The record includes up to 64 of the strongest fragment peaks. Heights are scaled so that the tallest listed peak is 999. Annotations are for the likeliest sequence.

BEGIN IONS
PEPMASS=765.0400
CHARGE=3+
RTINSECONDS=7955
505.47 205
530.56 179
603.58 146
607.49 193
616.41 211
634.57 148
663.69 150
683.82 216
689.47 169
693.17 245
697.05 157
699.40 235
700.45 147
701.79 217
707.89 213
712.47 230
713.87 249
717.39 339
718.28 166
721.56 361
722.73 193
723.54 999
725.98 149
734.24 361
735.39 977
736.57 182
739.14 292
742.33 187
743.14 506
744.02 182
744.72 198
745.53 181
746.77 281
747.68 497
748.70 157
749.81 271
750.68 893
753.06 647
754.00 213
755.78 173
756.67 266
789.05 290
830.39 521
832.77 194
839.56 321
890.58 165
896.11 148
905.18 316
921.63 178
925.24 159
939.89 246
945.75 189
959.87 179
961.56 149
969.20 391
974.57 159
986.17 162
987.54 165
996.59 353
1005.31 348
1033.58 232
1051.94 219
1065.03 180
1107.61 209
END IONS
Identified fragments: 505.47 is y5 | 735.39 is y7 +TE | 921.63 is y9 +SV | 1107.61 is y11 +GE | 723.54 is y14^2 +PQL | 789.05 is y15^2 +M | 839.56 is y16^2 +T | 905.18 is y17^2 +M | 969.20 is y18^2 +Q | 717.39 is b6 | 721.56 is b13-18^2 | 616.41 is b5 or y6-18 | 830.39 is b15^2 or b7-18 | 718.28 is b6 isotope | 736.57 is y7 isotope
First choice: (carb)-AIEQMTMPQLGESVTEGTISK (prob. 80%); other (prob. 20%)
Observed mass: 2292.098 Da

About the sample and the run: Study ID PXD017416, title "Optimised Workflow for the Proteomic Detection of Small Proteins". Derived from Bacillus subtilis subsp. subtilis str. 168. The proteins underwent trypsin digestion. Fragmentation = CID. Expect fragment mass errors of up to 0.5 m/z.